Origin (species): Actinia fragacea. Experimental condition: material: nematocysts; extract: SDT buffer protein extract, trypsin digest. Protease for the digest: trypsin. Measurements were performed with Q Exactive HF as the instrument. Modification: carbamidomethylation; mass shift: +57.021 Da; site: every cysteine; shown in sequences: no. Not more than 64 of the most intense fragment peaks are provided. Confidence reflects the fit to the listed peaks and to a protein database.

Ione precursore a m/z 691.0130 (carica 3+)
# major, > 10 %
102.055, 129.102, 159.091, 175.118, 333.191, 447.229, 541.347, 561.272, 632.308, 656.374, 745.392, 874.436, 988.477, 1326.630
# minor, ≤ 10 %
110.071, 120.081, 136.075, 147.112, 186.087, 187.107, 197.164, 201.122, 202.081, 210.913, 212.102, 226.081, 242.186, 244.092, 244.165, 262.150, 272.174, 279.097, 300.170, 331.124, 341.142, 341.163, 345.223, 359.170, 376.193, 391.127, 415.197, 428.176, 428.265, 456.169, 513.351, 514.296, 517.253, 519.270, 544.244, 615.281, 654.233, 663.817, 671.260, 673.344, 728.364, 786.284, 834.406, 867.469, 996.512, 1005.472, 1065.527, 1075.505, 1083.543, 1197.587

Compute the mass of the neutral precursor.
2070.017 Da, found by subtracting 1.00728 from the m/z and multiplying the difference by 3.

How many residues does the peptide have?
A total of 18 residues.

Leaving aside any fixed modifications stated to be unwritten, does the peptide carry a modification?
The answer is no.

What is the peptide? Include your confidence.
KIWLDPNESNEIANANSR
Estimated confidence: 99%

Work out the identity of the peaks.
175.118 -> y1 +R; 262.150 -> y2 +S; 376.193 -> y3 +N; 447.229 -> y4 +A; 561.272 -> y5 +N; 632.308 -> y6 +A; 745.392 -> y7 +I; 874.436 -> y8 +E; 988.477 -> y9 +N; 1075.505 -> y10 +S; 242.186 -> b2 +KI; 428.265 -> b3 +W; 541.347 -> b4 +L; 656.374 -> b5 +D; 867.469 -> b7 +PN; 996.512 -> b8 +E; 1083.543 -> b9 +S; 1197.587 -> b10 +N; 1326.630 -> b11 +E; 663.817 -> b11++; 359.170 -> y3-NH3; 544.244 -> y5-NH3; 615.281 -> y6-NH3; 728.364 -> y7-NH3; 1065.527 -> b9-H2O; 513.351 -> a4; 186.087 -> AN internal; 202.081 -> SN internal; 212.102 -> PN internal; 226.081 -> NE-H2O internal; 244.092 -> NE internal; 272.174 -> IW-CO internal; 300.170 -> IW internal; 331.124 -> NES internal; 341.142 -> PNE internal; 415.197 -> WLD internal; 428.176 -> PNES internal; 456.169 -> DPNE internal; 671.260 -> PNESNE internal; 102.055 -> imm. E; 159.091 -> imm. W

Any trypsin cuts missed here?
After K1; 1 in total.

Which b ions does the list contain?
b2, b3, b4, b5, b7, b8, b9, b10 and b11.